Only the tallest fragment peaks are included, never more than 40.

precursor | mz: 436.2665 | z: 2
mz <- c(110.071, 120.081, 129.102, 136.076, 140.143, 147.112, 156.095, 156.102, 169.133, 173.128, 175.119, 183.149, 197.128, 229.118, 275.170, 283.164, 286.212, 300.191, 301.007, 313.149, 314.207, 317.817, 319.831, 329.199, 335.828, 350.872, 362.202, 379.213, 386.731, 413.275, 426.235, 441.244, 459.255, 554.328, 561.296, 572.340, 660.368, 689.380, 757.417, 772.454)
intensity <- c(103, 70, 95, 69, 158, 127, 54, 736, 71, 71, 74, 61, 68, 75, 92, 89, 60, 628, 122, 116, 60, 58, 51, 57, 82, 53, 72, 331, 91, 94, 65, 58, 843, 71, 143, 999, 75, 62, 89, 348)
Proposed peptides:
  VK(lac)LPSGAK (90%)
PTMs: lactylation on K2; Calculated mass: 870.5175 Da; Error: +1.1 ppm; Share of listed intensity explained: 58%; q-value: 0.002; Protein: Large ribosomal subunit protein uL2 (LOC113208498, A0A6J1SKL8); Protein positions: 148-155
Fragment annotation:
- y1+ +K, 147.112
- y3+ +GA, 275.170
- y4+ +S, 362.202
- y5+ +P, 459.255
- y6+ +L, 572.340
- y7+ +K(lac), 772.454
- y7++, 386.731
- b2+ +VK(lac), 300.191
- b3+ +L, 413.275
- y1-H2O+, 129.102
- y5-H2O+, 441.244
- y6-H2O+, 554.328
- b2-NH3+, 283.164
- internal-K(lac)L-CO, 286.212
- internal-PSGA, 313.149
- internal-K(lac)L, 314.207

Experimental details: Taxon: Frankliniella sp. BIOUG14947-G11. Sample conditions: material: whole insect; extract: anti-lactyllysine immunoaffinity enrichment. Digestion was done with trypsin. These are HCD spectra acquired on Q Exactive HF.